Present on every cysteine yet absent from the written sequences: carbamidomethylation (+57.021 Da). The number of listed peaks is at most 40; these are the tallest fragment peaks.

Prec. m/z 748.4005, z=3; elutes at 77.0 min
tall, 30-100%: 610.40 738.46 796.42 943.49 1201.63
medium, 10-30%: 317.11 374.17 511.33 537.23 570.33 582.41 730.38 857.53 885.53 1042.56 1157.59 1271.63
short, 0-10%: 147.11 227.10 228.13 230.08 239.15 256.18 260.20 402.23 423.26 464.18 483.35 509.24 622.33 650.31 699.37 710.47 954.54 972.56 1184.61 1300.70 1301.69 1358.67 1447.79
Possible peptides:
#1 VRVGVVQFSNDVFPEFYLK (very strong)
Theoretical neutral mass: 2242.1786 Da; Explained intensity: 92%; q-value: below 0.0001; Protein: Collagen alpha-3(VI) chain (COL6A3, P12111); Location: 1473-1491; Measured neutral mass: 2242.180 Da; Order not shown by the fragments: V1-R2, V3-V5
Fragment annotation: 147.11 -> y1; 227.10 -> internal PE; 228.13 -> internal VQ; 230.08 -> internal ND; 239.15 -> b2-NH3; 256.18 -> b2; 260.20 -> y2; 317.11 -> internal SND; 374.17 -> internal FPE; 423.26 -> y3; 464.18 -> internal FSND; 511.33 -> b5; 537.23 -> internal PEFY; 570.33 -> y4; 582.41 -> a6; 610.40 -> b6; 699.37 -> y5; 710.47 -> a7; 738.46 -> b7; 796.42 -> y6; 857.53 -> a8; 885.53 -> b8; 943.49 -> y7; 972.56 -> b9; 1042.56 -> y8; 1157.59 -> y9; 1184.61 -> b11-NH3; 1201.63 -> b11; 1271.63 -> y10; 1300.70 -> b12; 1358.67 -> y11

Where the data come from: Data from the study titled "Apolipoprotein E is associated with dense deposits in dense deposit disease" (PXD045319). The sample originates from Homo sapiens. Conditions of this sample: material: laser-microdissected glomeruli (FFPE kidney biopsy); clinical group: C3 glomerulonephritis. For digestion, trypsin was used.